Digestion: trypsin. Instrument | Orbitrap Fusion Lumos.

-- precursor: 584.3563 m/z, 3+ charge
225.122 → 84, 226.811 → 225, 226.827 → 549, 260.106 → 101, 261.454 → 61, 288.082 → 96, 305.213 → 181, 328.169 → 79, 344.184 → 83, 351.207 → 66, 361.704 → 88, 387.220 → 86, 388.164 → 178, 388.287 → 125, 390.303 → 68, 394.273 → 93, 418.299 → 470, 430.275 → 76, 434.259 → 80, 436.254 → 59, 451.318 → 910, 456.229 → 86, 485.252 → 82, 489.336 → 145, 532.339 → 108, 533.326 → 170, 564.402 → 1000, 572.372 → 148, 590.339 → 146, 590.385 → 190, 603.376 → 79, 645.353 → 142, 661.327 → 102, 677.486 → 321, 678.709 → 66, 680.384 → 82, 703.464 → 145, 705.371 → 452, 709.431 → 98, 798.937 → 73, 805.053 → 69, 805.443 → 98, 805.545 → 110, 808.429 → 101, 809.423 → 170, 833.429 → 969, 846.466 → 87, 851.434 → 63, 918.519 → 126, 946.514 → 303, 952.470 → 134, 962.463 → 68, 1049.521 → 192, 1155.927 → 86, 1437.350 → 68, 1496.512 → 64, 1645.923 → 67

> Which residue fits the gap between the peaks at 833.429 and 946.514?
The residue matching the gap of 113.085 is leucine or isoleucine (L/I), residue mass 113.084.

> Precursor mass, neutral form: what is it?
It is 1750.047 Da, since (m/z − 1.00728) × 3 gives that value.

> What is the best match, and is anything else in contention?
(+304.21)-LN(+0.98)GDQLQILK(+304.21) (confident, 98%)

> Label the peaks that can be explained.
  451.318 y1 +K(+304.21)
  564.402 y2 +L
  677.486 y3 +I
  805.545 y4 +Q
  418.299 b1 +(+304.21)-L
  533.326 b2 +N(+0.98)
  590.339 b3 +G
  705.371 b4 +D
  833.429 b5 +Q
  946.514 b6 +L
  390.303 a1
  918.519 a6
  288.082 int(N(+0.98)GD)
  305.213 cleaved tag

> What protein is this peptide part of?
Uncharacterized protein (Bd1160, Q6MNS7), residues 546 to 555.

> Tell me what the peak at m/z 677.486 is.
The ion observed at m/z 677.486 is y3. It represents the last 3 residues (ILK), charge 1+.